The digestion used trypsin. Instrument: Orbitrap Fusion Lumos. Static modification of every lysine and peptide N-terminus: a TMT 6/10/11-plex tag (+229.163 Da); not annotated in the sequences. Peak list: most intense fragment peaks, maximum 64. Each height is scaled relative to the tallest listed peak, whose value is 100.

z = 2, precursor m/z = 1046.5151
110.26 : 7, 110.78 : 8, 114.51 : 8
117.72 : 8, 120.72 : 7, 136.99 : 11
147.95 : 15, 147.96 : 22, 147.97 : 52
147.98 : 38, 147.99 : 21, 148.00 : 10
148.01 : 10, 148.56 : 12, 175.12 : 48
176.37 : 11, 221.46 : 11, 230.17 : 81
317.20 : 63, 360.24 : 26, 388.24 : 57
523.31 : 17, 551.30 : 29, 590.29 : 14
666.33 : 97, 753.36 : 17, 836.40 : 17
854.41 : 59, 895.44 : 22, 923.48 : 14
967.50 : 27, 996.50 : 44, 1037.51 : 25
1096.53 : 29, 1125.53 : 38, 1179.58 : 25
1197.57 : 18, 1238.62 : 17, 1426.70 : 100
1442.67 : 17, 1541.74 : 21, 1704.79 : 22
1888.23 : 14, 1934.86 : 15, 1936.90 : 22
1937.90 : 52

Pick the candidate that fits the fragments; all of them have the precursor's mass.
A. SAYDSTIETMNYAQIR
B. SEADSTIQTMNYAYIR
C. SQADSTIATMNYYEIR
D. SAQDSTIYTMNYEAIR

Final answer: A, SAYDSTIETMNYAQIR. The b and y ions that match come to 17 for A, 2 for B, 2 for C and 4 for D.

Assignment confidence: 0.99
Peak assignments: 175.12 = y1, 230.17 = cleaved tag, 317.20 = b1, 360.24 = a2, 388.24 = b2, 523.31 = a3, 551.30 = b3, 666.33 = b4, 753.36 = b5, 836.40 = b6-H2O, 854.41 = b6, 895.44 = y7, 967.50 = b7, 996.50 = y8, 1037.51 = precursor-H2O(2+), 1096.53 = b8, 1125.53 = y9, 1179.58 = b9-H2O, 1238.62 = y10, 1426.70 = y12, 1442.67 = b11, 1541.74 = y13, 1704.79 = y14